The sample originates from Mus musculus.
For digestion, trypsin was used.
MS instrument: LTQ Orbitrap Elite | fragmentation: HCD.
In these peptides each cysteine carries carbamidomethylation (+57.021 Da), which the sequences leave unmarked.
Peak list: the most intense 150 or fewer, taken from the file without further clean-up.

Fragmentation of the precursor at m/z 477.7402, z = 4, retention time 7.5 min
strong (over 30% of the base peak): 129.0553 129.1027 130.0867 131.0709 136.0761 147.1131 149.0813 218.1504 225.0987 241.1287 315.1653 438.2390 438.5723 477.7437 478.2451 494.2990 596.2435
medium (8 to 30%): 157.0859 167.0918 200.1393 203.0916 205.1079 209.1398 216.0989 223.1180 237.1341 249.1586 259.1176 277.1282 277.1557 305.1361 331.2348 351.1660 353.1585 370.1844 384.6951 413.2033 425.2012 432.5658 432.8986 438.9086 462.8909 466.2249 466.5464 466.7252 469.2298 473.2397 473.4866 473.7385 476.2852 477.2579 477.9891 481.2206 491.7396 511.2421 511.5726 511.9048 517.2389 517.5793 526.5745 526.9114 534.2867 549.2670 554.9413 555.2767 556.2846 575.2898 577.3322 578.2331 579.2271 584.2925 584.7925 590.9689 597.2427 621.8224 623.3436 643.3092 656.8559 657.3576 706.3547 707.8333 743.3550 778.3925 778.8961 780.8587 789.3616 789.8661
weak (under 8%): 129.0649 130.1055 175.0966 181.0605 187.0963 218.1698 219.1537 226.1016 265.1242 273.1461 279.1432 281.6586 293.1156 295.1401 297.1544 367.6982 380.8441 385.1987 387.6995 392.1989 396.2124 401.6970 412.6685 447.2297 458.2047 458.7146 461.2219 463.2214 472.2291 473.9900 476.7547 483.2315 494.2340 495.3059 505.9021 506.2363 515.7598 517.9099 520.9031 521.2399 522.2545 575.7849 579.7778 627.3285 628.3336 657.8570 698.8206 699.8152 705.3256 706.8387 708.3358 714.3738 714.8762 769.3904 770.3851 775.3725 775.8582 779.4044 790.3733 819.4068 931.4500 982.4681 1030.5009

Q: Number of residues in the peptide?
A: The peptide has 15 residues.

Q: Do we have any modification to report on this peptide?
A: Nope.

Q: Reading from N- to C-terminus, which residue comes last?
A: Lysine (K)

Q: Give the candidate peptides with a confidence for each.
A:
  HSQQDYRKNQEYIAK [99%]

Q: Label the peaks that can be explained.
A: 129.1027 [y1-H2O], 596.2435 [b5], 218.1504 [y2], 130.0867 [y1-NH3], 147.1131 [y1], 136.0761 [imm(Y)], 438.2390 [y10+++], 225.0987 [b2], 477.7437 [prec++++], 438.5723 [y10+++ M+1], 494.2990 [y4], 578.2331 [b5-H2O], 438.9086 [y10+++ M+2], 597.2427 [b5 M+1], 331.2348 [y3], 216.0989 [int. SQ], 249.1586 [int. YI-CO], 789.3616 [b12++], 707.8333 [b11++], 780.8587 [b12-NH3++], 353.1585 [b3], 656.8559 [y10++], 579.2271 [b5-NH3], 789.8661 [b12++ M+1], 200.1393 [y2-H2O], 526.5745 [b12+++], 643.3092 [b10++], 473.7385 [prec-NH3++++ M+1], 476.2852 [y4-H2O], 277.1557 [int. YI], 778.3925 [y12++], 473.4866 [prec-NH3++++], 623.3436 [y5], 473.2397 [prec-H2O++++], 481.2206 [b4], 657.3576 [y10++ M+1], 778.8961 [y12++ M+1], 526.9114 [b12+++ M+1], 590.9689 [y14+++], 458.2047 [b7++], 522.2545 [b8++], 708.3358 [b11++ M+1], 495.3059 [y4 M+1], 714.3738 [y11++], 130.1055 [y1-H2O M+1], 226.1016 [b2 M+1], 790.3733 [b12++ M+2], 714.8762 [y11++ M+1], 293.1156 [int. EY], 219.1537 [y2 M+1], 473.9900 [prec-NH3++++ M+2], 698.8206 [b11-H2O++], 472.2291 [b11+++], 779.4044 [y12++ M+2], 769.3904 [y12-H2O++], 657.8570 [y10++ M+2]